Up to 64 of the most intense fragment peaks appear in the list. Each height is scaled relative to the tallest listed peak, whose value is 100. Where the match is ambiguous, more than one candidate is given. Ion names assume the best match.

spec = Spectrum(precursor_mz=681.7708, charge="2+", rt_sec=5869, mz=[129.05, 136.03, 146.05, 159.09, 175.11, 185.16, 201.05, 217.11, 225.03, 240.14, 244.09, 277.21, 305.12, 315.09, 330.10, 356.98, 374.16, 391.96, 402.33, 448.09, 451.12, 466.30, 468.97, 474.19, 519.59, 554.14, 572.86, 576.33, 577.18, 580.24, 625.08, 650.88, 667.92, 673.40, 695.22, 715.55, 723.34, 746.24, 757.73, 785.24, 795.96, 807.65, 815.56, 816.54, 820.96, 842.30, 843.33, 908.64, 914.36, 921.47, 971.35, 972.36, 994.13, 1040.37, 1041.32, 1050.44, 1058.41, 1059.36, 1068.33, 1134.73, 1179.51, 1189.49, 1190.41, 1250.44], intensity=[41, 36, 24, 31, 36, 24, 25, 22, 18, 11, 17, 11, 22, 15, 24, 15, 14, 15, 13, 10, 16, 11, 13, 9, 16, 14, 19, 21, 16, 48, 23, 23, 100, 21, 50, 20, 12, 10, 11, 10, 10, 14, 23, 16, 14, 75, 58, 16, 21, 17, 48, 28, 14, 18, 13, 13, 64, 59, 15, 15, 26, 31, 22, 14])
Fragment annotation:
y1: 175.11
y3: 451.12
y4: 580.24
y5: 695.22
y6: 842.30
y7: 971.35
y8: 1058.41
y9: 1189.49
b2: 305.12
b3: 391.96
y8-H2O: 1040.37
b3-H2O: 374.16
a1: 146.05
a2: 277.21
y7+i: 972.36
y9+i: 1190.41
Peptide: (+42.01)-MMSEFDEFER (0.99)
Modifications: acetylation on the N-terminus
Theoretical neutral mass: 1361.5268 Da
Error: +0.2 ppm
Intensity explained: 34%
Cleavages seen: 8 of 9
Measured neutral mass: 1361.527 Da
Residues the ladder does not order: F8-E9

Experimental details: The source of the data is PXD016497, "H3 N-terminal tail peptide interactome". The sample material stems from Xenopus laevis. Conditions of this sample: material: egg extract; extract: biotinylated H3.3 N-terminal tail peptide pull-down, streptavidin beads. Protein cleavage by trypsin. Instrument = Orbitrap Fusion; fragmentation = HCD. Expect fragment mass errors of up to 0.5 m/z.